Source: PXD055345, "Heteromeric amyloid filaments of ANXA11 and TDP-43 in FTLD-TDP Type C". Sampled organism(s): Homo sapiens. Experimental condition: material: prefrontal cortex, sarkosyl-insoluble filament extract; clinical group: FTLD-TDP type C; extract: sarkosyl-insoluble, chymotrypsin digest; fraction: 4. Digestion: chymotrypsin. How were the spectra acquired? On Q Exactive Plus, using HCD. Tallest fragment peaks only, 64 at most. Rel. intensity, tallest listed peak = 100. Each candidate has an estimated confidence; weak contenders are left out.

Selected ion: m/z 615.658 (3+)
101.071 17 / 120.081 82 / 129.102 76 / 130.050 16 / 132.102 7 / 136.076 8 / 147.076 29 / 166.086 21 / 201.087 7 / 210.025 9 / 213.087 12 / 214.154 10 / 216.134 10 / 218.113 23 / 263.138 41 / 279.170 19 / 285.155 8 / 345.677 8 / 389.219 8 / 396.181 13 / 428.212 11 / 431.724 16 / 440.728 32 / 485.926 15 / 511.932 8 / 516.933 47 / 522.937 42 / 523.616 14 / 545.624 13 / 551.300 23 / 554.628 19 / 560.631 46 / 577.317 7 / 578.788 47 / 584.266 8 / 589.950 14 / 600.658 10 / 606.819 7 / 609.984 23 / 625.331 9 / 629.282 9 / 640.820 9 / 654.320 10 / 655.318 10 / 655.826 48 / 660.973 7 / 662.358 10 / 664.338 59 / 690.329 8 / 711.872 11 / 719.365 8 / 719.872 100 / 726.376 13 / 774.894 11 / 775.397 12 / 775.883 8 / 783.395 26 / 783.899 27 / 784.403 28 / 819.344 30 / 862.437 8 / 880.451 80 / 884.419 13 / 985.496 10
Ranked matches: {"DREIDRGSLNPGKQLF": 0.90}
Modified residues: none
Calculated mass: 1843.9541 Da
Share of listed intensity explained: 33%
Backbone bonds with an ion: 7 of 15
Protein match: Hexokinase-1 (HK1, P19367)
Protein positions: 278-293
Interpreted peaks: 719.872 (b13++), 120.081 (imm. F), 655.826 (b12++), 578.788 (b10++), 784.403 (b14++ iso1), 783.899 (b14++), 609.984 (p-NH3+++), 166.086 (y1), 279.170 (y2), 101.071 (imm. Q), 775.397 (b14-H2O++ iso1), 774.894 (b14-H2O++), 629.282 (b5), 389.219 (y3-H2O), 577.317 (y15+++)
Probably co-isolated: GMC[Carbamidomethyl]KENVFPGTTTRTF [z=3] - 625.331 (y5), 726.376 (y6), 783.395 (y7), 819.344 (b7), 880.451 (y8)